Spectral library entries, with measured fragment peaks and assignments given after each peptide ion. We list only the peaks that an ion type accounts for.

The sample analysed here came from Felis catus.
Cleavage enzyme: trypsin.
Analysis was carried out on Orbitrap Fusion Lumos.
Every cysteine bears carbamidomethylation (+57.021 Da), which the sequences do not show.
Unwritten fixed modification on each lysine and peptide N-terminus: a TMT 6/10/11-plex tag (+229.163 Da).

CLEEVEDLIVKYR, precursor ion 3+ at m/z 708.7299
175.118 18 y1
230.169 42 intact tag
390.200 17 b1
510.841 100 y6^2+
568.354 25 y7^2+
632.327 27 b3
678.410 10 y3-NH3
682.409 13 y9^2+
695.438 10 y3
702.725 11 parent-H2O^3+
733.375 9 a4
761.369 51 b4
777.481 18 y4-NH3
794.506 20 y4
811.454 13 y11^2+
860.437 19 b5
867.995 18 y12^2+
894.002 13 b11^2+
907.591 15 y5
989.482 14 b6
1020.673 9 y6
1104.506 81 b7
1135.698 11 y7
1217.591 15 b8
1264.743 13 y8
1330.665 9 b9
Certainty: 99%

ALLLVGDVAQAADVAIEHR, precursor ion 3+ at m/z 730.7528
110.071 18 imm(H)
175.119 22 y1
230.170 67 intact tag
312.179 14 y2
414.292 16 b2
527.375 33 b3
625.344 16 y5
640.460 57 b4
739.529 25 b5
839.438 17 y7
910.470 30 y8
911.576 100 b7
981.509 48 y9
1092.542 15 y10-NH3
Certainty: 98%

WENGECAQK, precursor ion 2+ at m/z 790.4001
230.170 100 intact tag
376.275 27 y1
388.254 15 a1
416.248 26 b1
504.334 19 y2
545.291 28 b2
575.370 12 y3
735.400 21 y4
781.393 25 parent-H2O^2+
817.407 10 a5
845.394 20 b5
921.464 17 y6
1005.427 14 b6
1035.509 34 y7
1048.464 7 a7
1076.466 13 b7
1146.544 8 y8-H2O
1164.550 27 y8
1204.520 10 b8
Certainty: 99%

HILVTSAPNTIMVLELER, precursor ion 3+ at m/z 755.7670
110.071 69 imm(H)
175.119 30 y1
230.170 100 intact tag
297.202 42 b3^2+
367.229 42 b1
480.315 62 b2
546.286 25 y4
593.396 98 b3
692.465 36 b4
758.440 45 y6
889.480 82 y7
951.584 34 b7
1002.566 27 y8
1103.615 36 y9
1217.651 34 y10
1296.689 25 y11-H2O
1314.709 71 y11
Certainty: 99%